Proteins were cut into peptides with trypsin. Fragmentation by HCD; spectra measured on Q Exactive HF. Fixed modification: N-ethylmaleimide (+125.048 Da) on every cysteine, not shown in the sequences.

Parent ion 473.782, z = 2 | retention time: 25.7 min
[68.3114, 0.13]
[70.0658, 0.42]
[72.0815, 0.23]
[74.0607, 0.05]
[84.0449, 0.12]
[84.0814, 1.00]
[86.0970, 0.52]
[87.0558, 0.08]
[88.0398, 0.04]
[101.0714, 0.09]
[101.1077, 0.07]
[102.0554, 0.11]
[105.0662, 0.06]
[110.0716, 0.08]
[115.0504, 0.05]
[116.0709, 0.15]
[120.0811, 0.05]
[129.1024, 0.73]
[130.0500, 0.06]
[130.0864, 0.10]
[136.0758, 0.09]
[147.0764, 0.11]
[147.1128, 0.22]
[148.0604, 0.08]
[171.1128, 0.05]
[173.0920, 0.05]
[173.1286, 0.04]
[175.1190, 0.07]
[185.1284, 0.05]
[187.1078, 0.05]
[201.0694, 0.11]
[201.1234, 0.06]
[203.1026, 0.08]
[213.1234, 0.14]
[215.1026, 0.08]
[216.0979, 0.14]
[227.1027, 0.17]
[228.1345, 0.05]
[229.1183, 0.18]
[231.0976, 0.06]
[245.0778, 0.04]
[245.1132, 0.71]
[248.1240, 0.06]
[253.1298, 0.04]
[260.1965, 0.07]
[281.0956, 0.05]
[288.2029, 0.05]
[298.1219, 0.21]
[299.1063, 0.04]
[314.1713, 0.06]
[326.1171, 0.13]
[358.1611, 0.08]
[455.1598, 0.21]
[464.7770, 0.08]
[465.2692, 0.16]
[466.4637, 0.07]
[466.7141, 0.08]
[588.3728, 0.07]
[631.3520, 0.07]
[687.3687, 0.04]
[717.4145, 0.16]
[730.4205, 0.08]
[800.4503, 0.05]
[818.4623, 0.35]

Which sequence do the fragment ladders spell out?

Charge 2+ and m/z 473.782 put the neutral mass of the precursor at 945.549 Da.

The y series goes from the C-terminus, and its starting value is water plus a proton (19.018):
y1 147.1128: +128.0950 = K
y2 260.1965: +113.0837 = L/I
y 588.3728: +328.1763 = residues not identified by this step
y 717.4145: +129.0417 = E
y 818.4623: +101.0478 = T
Last y -> MH+ (whole peptide): 128.09 = K

For the b series, read from the N-terminus and start from a proton (1.007):
b 687.3687: +686.3614 = residues not identified by this step
b 800.4503: +113.0816 = L/I
End of the b ladder to MH+ - H2O: 128.10 = K

Combined: KTE[328.1763]LK. These steps give only the mass of each gap. Leu and Ile weigh the same, so both are written L.

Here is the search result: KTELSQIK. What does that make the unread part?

328.1763 = LSQ (calculated 328.175)
Whole peptide: calculated 945.549 Da, measured 945.549.

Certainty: 98%
Labelled peaks: 84.0814 [Imm-K-NH3], 129.1024 [y1-H2O], 86.0970 [Imm-L/I], 818.4623 [y7], 147.1128 [y1], 717.4145 [y6], 465.2692 [p-NH3^2], 213.1234 [b2-NH3], 84.0449 [Imm-E-H2O], 102.0554 [Imm-E], 130.0864 [y1-NH3], 101.0714 [Imm-Q], 464.7770 [p-H2O^2], 260.1965 [y2], 101.1077 [a1], 588.3728 [y5], 800.4503 [b7], 74.0607 [Imm-T], 687.3687 [b6]